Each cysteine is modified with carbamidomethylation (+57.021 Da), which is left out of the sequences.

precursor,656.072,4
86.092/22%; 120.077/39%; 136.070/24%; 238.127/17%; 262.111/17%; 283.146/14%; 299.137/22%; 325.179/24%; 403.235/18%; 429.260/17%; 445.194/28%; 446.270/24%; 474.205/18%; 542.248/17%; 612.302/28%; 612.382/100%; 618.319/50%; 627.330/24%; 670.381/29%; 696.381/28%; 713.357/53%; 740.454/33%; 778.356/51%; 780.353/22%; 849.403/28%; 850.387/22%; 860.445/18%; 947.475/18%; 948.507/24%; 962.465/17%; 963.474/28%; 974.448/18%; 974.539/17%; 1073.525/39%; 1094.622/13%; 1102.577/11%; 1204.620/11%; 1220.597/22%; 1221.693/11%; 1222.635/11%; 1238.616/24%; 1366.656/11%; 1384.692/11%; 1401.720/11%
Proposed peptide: RPASEATFNVFYYLLACGDGTLR
Chance of being right: 0.90
Modified residues: only the fixed ones; Chemical formula: C118H177N31O35S; Calculated monoisotopic mass: 2620.2744 Da; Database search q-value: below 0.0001; From protein: Unconventional myosin-XVIIIa (MYO18A, Q92614)
Interpreted peaks:
86.092/22% = ?; 120.077/39% = ?; 136.070/24% = ?; 238.127/17% = ?; 262.111/17% = ?; 283.146/14% = ?; 299.137/22% = ?; 325.179/24% = ?; 403.235/18% = ?; 429.260/17% = ?; 445.194/28% = ?; 446.270/24% = y4; 474.205/18% = ?; 542.248/17% = ?; 612.302/28% = b6; 612.382/100% = ?; 618.319/50% = y6; 627.330/24% = ?; 670.381/29% = ?; 696.381/28% = ?; 713.357/53% = b7; 740.454/33% = ?; 778.356/51% = y7; 780.353/22% = ?; 849.403/28% = y8; 850.387/22% = ?; 860.445/18% = ?; 947.475/18% = ?; 948.507/24% = ?; 962.465/17% = y9; 963.474/28% = ?; 974.448/18% = ?; 974.539/17% = ?; 1073.525/39% = b10; 1094.622/13% = ?; 1102.577/11% = ?; 1204.620/11% = ?; 1220.597/22% = b11; 1221.693/11% = ?; 1222.635/11% = ?; 1238.616/24% = y11; 1366.656/11% = b12-NH3; 1384.692/11% = ?; 1401.720/11% = ?

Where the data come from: The sample material stems from Homo sapiens. The peptides come from proteins digested with trypsin. Measured on TripleTOF 5600.